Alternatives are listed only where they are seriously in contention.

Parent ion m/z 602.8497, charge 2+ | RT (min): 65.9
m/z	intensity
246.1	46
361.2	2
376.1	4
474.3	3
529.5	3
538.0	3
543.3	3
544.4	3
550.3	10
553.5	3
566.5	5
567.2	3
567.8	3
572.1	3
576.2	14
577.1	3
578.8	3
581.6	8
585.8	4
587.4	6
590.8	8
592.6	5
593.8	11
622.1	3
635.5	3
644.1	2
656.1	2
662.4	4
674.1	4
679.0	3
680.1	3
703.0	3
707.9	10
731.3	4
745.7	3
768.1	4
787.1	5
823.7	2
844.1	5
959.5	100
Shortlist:
  [+229.1629]-MISILGDAR, probability 0.99
Molecular formula: C49[13C]4H94N13[15N]O15S
Calculated mass: 1203.6848 Da
Error: +0.0 ppm
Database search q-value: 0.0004
Organism: Mus musculus
Order not fixed by the main ion series: M1-I2, S3-I4, L5-D7, A8-R9
Interpreted peaks: 246.1 -> y2, 474.3 -> b2, 543.3 -> b3-H2O, 593.8 -> precursor-H2O++, 656.1 -> b4-H2O, 674.1 -> b4, 731.3 -> y7, 959.5 -> b7

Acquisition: Organism(s): Mus musculus. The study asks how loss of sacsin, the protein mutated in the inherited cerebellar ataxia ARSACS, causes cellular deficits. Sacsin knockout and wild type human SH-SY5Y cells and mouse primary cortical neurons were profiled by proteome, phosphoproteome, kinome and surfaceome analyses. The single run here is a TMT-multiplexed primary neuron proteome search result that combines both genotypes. Protease for the digest: trypsin. The fragments were produced by CID. MS2 resolution: low (0.5 m/z tolerance).